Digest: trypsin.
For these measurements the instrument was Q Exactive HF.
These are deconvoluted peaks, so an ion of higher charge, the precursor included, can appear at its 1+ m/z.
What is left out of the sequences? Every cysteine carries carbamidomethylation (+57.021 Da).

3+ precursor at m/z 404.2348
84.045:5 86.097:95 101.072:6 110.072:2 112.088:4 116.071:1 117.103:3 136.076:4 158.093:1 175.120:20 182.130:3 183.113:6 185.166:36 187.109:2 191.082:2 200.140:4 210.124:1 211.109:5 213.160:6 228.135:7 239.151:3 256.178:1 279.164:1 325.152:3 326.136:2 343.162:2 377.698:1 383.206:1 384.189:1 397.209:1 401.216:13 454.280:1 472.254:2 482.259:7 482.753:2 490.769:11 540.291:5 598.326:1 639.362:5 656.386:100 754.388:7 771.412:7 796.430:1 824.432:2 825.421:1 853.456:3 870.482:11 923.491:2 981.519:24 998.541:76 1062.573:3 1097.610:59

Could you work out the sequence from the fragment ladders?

The precursor appears at m/z 404.2348 with charge 3+; its neutral mass is 1209.683 Da.

Here is the y series, read from the C-terminus and starting from water plus a proton (19.018):
y1 175.120: +156.102 = R
y3 401.216: +226.096 = a gap (could be E + P, in either order)
y5 656.386: +255.170 = a gap (could be R + V, in either order)
y6 771.412: +115.026 = D
y7 870.482: +99.070 = V
y8 998.541: +128.059 = Q
y9 1097.610: +99.069 = V
Gap from the last y ion to MH+: 113.08 = L/I

Combined: LVQVD[255.170 Da][226.096 Da]R. These steps give only the mass of each gap. L = Leu or Ile.

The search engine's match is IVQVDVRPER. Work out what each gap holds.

255.170 Da is VR, whose residues add up to 255.170.
226.096 Da is PE, whose residues add up to 226.095.
Its calculated mass is 1209.683 Da, and the precursor gives 1209.683.

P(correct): 99%
Annotation: 175.120 (y1), 401.216 (y3), 279.164 (y4^2+), 656.386 (y5), 771.412 (y6), 870.482 (y7), 998.541 (y8), 1097.610 (y9), 213.160 (b2), 158.093 (y1-NH3), 383.206 (y3-H2O), 384.189 (y3-NH3), 540.291 (y4-NH3), 639.362 (y5-NH3), 754.388 (y6-NH3), 377.698 (y6-NH3^2+), 853.456 (y7-NH3), 981.519 (y8-NH3), 490.769 (y8-H2O^2+), 185.166 (a2), 200.140 (int VQ-CO), 228.135 (int VQ), 256.178 (int VR), 343.162 (int QVD), 84.045 (Imm-E-H2O), 86.097 (Imm-L/I), 101.072 (Imm-Q), 112.088 (Imm-R-NH3)